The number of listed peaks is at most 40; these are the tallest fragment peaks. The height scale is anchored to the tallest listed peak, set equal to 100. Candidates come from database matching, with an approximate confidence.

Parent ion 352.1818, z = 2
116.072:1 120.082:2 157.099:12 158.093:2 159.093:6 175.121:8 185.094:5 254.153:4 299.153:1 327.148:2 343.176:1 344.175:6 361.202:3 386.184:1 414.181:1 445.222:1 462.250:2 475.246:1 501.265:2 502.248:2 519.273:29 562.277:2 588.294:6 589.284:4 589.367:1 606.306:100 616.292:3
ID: PSGTWR
ID confidence: confident
Mods: none | Monoisotopic mass: 702.3449 Da | Precursor mass error: +5.9 ppm | Cleavages seen: 5 of 5 | Source protein: Autoimmune regulator (AIRE, O43918) | Protein positions: 331-336 | Species: Homo sapiens
Fragment matches:
175.121: y1 +R
361.202: y2 +W
462.250: y3 +T
519.273: y4 +G
606.306: y5 +S
185.094: b2 +PS
158.093: y1-NH3
344.175: y2-NH3
445.222: y3-NH3
501.265: y4-H2O
502.248: y4-NH3
588.294: y5-H2O
589.284: y5-NH3
157.099: a2
343.176: precursor-H2O 2+
159.093: immonium W

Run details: The sample was taken from Homo sapiens. For these spectra the fragmentation method was HCD.